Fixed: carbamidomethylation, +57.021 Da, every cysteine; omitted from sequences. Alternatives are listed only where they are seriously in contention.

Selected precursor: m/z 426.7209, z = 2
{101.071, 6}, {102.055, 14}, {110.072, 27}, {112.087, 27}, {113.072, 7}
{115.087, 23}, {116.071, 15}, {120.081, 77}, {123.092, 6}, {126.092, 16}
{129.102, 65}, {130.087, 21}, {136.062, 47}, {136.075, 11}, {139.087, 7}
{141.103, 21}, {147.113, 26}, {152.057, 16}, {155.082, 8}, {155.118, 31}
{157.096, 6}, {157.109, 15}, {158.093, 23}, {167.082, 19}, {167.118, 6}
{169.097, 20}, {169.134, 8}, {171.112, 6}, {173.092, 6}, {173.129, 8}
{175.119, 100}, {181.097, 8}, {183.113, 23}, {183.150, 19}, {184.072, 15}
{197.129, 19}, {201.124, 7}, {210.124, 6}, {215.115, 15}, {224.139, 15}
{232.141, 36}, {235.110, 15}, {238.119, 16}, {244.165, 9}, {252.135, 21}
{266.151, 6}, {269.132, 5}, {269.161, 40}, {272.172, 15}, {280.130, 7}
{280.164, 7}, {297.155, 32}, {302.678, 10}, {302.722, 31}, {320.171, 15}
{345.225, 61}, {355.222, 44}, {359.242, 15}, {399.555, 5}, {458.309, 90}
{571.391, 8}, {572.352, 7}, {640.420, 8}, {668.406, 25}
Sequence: NS[+79.9663]LLLGR
How sure: 99%
PTMs: phosphorylation on S2
Monoisotopic mass: 851.4266 Da
Share of listed intensity explained: 32%
Neutral mass: 851.427 Da
Residues whose order the peaks leave open: N1-S2
Labelled peaks: 175.119 = y1, 232.141 = y2, 345.225 = y3, 458.309 = y4, 571.391 = y5, 157.109 = y1-18, 158.093 = y1-17, 215.115 = y2-17, 640.420 = y6-98, 184.072 = b2-98, 297.155 = b3-98, 112.087 = imm(R-17)

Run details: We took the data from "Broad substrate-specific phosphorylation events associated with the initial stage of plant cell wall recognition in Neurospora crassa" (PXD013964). The sample under study is from Neurospora crassa. Conditions of this sample: strain: FGSC 2489; genotype: wild type; medium: Vogel's salts, pre-grown on 2% sucrose; treatment: D-glucose; dose: 2 mM; time: 2 minute; extract: IMAC phosphopeptide enrichment. Spectra were acquired on Q Exactive.